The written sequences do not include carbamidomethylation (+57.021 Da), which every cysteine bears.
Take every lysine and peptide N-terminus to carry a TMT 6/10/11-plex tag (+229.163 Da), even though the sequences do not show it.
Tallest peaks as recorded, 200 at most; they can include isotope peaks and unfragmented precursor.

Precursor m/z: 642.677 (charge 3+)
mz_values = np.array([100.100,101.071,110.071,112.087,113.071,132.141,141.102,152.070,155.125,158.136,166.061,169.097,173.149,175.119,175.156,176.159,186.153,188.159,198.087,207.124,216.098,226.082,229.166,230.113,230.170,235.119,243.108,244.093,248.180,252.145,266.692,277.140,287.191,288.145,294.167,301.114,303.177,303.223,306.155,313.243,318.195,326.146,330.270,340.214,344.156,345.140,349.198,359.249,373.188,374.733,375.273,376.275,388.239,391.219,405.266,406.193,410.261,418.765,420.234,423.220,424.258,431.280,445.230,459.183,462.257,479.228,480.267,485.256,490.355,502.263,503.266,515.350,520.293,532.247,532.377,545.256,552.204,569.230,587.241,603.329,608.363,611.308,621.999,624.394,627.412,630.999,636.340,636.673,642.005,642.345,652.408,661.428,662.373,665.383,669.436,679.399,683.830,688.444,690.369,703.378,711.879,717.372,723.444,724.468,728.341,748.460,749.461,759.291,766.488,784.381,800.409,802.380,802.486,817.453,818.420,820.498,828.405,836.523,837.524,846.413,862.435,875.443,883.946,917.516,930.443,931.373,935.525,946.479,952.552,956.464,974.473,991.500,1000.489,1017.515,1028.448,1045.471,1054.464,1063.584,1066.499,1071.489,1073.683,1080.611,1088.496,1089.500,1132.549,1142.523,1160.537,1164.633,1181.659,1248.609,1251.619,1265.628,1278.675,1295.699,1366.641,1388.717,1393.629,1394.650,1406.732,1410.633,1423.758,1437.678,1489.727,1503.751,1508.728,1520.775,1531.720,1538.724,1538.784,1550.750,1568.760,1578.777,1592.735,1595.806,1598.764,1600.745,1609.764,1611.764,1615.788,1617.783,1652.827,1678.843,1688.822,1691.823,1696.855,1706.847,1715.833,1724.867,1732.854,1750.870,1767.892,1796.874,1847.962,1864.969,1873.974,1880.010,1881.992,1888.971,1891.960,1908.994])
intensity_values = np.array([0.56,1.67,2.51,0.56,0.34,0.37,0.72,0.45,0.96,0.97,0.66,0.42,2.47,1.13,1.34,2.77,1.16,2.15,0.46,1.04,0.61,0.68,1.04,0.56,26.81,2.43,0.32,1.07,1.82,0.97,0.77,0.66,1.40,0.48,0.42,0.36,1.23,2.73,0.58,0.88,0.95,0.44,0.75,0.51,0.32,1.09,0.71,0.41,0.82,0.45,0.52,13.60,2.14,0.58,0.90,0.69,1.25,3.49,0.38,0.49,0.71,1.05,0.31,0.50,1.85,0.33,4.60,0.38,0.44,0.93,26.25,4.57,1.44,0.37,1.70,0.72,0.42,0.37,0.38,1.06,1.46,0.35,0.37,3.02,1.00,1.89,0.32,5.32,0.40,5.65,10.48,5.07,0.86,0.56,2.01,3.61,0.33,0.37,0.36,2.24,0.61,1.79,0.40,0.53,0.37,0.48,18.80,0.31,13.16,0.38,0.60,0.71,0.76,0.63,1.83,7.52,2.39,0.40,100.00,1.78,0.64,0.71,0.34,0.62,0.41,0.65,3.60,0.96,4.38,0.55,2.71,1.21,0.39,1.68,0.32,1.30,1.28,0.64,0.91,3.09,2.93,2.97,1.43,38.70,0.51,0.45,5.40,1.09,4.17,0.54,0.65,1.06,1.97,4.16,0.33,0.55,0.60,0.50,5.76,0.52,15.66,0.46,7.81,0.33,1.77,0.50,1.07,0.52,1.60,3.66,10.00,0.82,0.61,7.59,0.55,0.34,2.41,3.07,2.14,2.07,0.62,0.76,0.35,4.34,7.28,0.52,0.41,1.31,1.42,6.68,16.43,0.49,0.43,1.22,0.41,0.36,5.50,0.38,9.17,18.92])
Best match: TGDQNTQDAPHRK, 99%
Modifications: only the fixed ones
Formula: C74[13C]8H134N24[15N]2O27
Monoisotopic mass: 1925.0121 Da
Bond coverage: 12 of 12
Precursor neutral mass: 1925.009 Da
Cleavage: one end was not made by the enzyme
Stretches of unproven order: none
Matched peaks: 376.275 [y1]; 532.377 [y2]; 266.692 [y2²⁺]; 669.436 [y3]; 766.488 [y4]; 837.524 [y5]; 952.552 [y6]; 1080.611 [y7]; 1181.659 [y8]; 1295.699 [y9]; 1423.758 [y10]; 1538.784 [y11]; 1595.806 [y12]; 388.239 [b2]; 503.266 [b3]; 846.413 [b6]; 974.473 [b7]; 1089.500 [b8]; 1160.537 [b9]; 1394.650 [b11]; 1550.750 [b12]; 359.249 [y1-NH3]; 515.350 [y2-NH3]; 652.408 [y3-NH3]; 749.461 [y4-NH3]; 820.498 [y5-NH3]; 935.525 [y6-NH3]; 1063.584 [y7-NH3]; 1164.633 [y8-NH3]; 1278.675 [y9-NH3]; 1406.732 [y10-NH3]; 703.378 [y10-H2O²⁺]; 1520.775 [y11-H2O]; 1578.777 [y12-NH3]; 485.256 [b3-H2O]; 728.341 [b5-NH3]; 828.405 [b6-H2O]; 956.464 [b7-H2O]; 1071.489 [b8-H2O]; 1142.523 [b9-H2O]; 303.223 [a1]; 818.420 [a6]; 946.479 [a7]; 1132.549 [a9]; 636.673 [prec-H2O³⁺]; 141.102 [AP-CO internal]; 169.097 [AP internal]; 198.087 [NT-H2O internal]; 207.124 [PH-CO internal]; 216.098 [NT internal]; 230.113 [TQ internal]; 235.119 [PH internal]; 243.108 [QN internal]; 244.093 [DQ internal]; 294.167 [HR internal]; 301.114 [GDQ internal]; 306.155 [APH internal]; 326.146 [QNT-H2O internal]; 344.156 [QNT internal]; 345.140 [TQD internal]; 391.219 [PHR internal]; 459.183 [DQNT internal]; 462.257 [APHR internal]; 101.071 [imm. Q]; 110.071 [imm. H]; 112.087 [imm. R-NH3]; 230.170 [whole tag]

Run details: The sample under study is from Staphylococcus aureus. The proteins had been digested by trypsin. For these measurements the instrument was Q Exactive.